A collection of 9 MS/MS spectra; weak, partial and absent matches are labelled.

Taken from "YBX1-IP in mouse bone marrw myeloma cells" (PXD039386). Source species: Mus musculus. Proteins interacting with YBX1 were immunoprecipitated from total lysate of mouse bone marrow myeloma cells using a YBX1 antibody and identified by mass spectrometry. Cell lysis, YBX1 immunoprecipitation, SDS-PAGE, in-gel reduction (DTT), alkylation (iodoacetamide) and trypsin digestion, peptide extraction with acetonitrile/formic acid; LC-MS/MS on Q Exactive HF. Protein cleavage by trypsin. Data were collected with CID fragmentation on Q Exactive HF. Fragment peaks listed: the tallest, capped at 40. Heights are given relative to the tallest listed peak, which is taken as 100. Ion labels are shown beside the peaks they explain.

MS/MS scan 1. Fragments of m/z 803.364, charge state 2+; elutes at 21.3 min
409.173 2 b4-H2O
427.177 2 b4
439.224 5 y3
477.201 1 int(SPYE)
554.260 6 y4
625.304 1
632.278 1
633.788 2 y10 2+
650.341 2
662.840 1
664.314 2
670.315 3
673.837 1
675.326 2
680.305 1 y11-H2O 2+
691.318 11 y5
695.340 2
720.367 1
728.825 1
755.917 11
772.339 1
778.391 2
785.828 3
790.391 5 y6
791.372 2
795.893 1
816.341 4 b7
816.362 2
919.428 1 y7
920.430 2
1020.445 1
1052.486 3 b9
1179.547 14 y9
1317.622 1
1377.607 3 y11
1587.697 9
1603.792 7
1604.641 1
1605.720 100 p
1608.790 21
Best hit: EVE(-h2o)SPYEVHDYTR (0.55); alternatively E(-h2o)VESPYEVHDYTR (0.25); alternatively EVES(-h2o)PYEVHDYTR (0.05)
From protein: GRB10-interacting GYF protein 2 (Gigyf2, Q6Y7W8) | Species: Mus musculus

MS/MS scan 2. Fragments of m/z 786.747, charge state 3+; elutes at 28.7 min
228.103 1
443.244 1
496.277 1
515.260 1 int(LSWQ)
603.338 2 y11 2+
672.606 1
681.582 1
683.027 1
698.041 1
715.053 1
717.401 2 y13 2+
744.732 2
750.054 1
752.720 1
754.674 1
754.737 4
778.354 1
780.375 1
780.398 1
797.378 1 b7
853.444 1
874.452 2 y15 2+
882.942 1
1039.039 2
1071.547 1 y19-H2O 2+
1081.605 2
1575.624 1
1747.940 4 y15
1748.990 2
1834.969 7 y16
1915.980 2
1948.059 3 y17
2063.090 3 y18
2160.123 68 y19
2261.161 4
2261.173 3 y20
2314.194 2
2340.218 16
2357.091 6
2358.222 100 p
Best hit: PTPDLSWQLDGKPIRPDSAHK (0.90)
Mods: none | Theoretical neutral mass: 2357.2128 Da | Backbone bonds with an ion: 9 of 20 | Peptide ends: one end was not made by the enzyme | Order not shown by the fragments: L9-D10, G11-K21

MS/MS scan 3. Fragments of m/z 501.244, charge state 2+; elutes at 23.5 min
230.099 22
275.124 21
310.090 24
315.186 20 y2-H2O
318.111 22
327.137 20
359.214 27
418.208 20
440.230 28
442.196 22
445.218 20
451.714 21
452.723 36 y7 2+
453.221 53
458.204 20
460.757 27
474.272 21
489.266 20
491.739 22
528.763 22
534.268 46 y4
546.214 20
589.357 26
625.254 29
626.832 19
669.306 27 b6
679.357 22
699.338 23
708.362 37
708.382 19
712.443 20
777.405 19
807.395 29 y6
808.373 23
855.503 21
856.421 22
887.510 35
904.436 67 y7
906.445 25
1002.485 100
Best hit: PPC(cam)ISNWK (0.98)
Mods: carbamidomethylation on C3 | Theoretical neutral mass: 1000.4800 Da | Backbone bonds with an ion: 4 of 7 | From protein: SNW domain-containing protein 1 (Snw1, Q9CSN1) | Species: Mus musculus | Peptide ends: one end was not made by the enzyme | Order not shown by the fragments: C3-I4, S5-N6, W7-K8

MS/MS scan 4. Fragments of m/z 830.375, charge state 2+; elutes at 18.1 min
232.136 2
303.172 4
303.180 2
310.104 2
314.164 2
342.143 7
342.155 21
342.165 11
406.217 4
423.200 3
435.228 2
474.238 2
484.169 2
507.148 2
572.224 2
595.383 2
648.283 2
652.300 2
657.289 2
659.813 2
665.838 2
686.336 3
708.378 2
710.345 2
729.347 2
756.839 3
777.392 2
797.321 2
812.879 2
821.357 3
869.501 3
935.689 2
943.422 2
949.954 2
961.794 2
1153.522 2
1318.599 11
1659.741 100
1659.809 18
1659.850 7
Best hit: no reliable match

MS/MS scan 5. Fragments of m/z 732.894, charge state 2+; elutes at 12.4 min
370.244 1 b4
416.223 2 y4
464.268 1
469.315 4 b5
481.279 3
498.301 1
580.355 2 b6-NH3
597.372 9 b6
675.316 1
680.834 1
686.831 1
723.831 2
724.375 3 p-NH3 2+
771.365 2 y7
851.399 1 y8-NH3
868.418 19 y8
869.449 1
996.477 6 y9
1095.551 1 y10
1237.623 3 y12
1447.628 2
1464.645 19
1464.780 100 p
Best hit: KVAAVQPPEEGPSR (0.90)
Mods: none | Theoretical neutral mass: 1463.7732 Da | Backbone bonds with an ion: 6 of 13 | From protein: Eukaryotic translation initiation factor 4B (Eif4b, Q8BGD9) | Species: Mus musculus | Peptide ends: one end was not made by the enzyme | Order not shown by the fragments: K1-V2, P8-E10, G11-R14

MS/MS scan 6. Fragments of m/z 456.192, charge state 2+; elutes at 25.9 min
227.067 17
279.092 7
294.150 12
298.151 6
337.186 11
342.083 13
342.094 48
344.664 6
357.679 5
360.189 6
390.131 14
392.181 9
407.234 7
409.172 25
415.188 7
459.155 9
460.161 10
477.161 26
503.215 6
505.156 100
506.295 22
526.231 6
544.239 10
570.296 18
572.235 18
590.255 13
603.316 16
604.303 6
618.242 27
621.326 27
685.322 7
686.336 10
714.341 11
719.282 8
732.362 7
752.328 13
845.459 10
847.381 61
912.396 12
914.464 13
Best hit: unidentified

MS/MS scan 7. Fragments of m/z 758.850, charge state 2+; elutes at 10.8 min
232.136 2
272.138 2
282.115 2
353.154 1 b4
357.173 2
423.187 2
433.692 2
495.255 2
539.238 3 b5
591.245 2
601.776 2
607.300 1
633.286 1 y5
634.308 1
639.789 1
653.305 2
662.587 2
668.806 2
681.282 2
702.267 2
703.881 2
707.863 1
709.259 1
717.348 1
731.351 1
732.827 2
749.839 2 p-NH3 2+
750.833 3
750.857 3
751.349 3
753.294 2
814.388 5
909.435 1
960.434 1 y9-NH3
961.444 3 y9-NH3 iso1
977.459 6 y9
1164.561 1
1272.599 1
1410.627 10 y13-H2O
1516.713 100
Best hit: SGHAWSGTVNQEDK picked at isotope +1 (0.80); alternatively anything else (0.20)

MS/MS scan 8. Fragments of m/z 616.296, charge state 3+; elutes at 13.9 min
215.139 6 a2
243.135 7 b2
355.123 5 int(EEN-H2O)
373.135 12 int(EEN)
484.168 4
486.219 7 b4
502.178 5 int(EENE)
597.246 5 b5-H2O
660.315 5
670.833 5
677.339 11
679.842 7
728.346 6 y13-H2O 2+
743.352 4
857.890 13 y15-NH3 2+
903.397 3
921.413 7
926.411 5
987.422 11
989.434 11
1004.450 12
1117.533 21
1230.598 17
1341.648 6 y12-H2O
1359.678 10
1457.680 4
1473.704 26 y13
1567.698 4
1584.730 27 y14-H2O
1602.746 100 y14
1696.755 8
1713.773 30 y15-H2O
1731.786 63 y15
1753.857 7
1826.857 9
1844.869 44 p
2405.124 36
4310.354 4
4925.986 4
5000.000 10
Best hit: LEENENLEDKDGGRAR picked at isotope +2 (0.85); alternatively LEENELNEDKDGGRAR picked at isotope +2 (0.05)
Mods: none | Theoretical neutral mass: 1843.8660 Da | Backbone bonds with an ion: 4 of 15 | From protein: AT-rich interactive domain-containing protein 4B (Arid4b, A2CG63) | Species: Mus musculus | Order not shown by the fragments: E5-R16

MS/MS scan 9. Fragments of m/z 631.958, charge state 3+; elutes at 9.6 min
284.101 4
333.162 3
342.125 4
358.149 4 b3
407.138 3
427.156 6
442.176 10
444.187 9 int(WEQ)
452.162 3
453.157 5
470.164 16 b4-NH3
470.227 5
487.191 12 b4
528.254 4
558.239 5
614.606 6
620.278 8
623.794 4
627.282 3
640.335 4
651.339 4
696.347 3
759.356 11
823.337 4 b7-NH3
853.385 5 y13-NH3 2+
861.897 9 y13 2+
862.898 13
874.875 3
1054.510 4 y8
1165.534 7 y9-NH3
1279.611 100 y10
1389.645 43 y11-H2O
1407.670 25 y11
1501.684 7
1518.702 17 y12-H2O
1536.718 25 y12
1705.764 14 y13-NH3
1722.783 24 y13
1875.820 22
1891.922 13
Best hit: GNWEQPQNQNQTQH(cam)K (0.35); alternatively anything else (0.65)